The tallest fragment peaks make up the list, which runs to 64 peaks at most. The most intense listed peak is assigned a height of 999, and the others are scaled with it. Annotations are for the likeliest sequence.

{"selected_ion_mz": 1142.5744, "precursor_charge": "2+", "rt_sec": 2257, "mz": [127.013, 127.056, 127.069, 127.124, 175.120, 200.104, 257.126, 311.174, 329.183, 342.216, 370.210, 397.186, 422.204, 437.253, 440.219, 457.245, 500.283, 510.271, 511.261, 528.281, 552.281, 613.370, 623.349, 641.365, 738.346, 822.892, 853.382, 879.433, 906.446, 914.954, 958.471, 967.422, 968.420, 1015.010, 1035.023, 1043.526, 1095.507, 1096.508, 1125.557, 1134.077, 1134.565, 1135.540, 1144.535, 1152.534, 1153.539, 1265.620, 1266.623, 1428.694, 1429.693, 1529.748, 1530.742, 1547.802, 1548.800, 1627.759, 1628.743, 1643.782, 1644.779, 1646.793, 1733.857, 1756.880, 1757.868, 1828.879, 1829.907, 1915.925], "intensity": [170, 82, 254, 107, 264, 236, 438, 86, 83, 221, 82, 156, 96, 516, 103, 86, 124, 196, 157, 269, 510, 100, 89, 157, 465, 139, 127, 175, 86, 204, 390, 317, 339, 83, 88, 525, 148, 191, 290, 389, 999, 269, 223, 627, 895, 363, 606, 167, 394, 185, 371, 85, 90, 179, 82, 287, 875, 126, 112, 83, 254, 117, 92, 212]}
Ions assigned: 175.120 y1 +R | 437.253 y3 +YV | 552.281 y4 +D | 738.346 y6 +AD | 853.382 y7 +D | 967.422 y8 +N | 1095.507 y9 +K | 1152.534 y10 +G | 1265.620 y11 +L | 1428.694 y12 +Y | 1529.748 y13 +T | 1643.782 y14 +N | 200.104 b2 +AQ | 257.126 b3 +G | 370.210 b4 +L | 457.245 b5 +S | 528.281 b6 +A | 641.365 b7 +I | 440.219 b5-NH3 | 510.271 b6-H2O | 623.349 b7-H2O | 342.216 a4 | 500.283 a6 | 613.370 a7 | 311.174 int INT-H2O | 329.183 int INT | 968.420 y8 isotope | 1096.508 y9 isotope | 1153.539 y10 isotope
Best match: AQGLSAINTYLGKNDADDYVR (firm, 99%)
Mods: none
Elemental formula: C98H154N28O35
Monoisotopic mass: 2283.1131 Da
Precursor error: +9.2 ppm
Share of listed intensity explained: 47%
Backbone bonds with an ion: 17 of 20
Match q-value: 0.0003
Order not fixed by the main ion series: A1-Q2, A16-D17, Y19-V20

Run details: Proteins were cut into peptides with trypsin. The mass spectrometer used was Orbitrap Exploris 480, with HCD as the fragmentation method.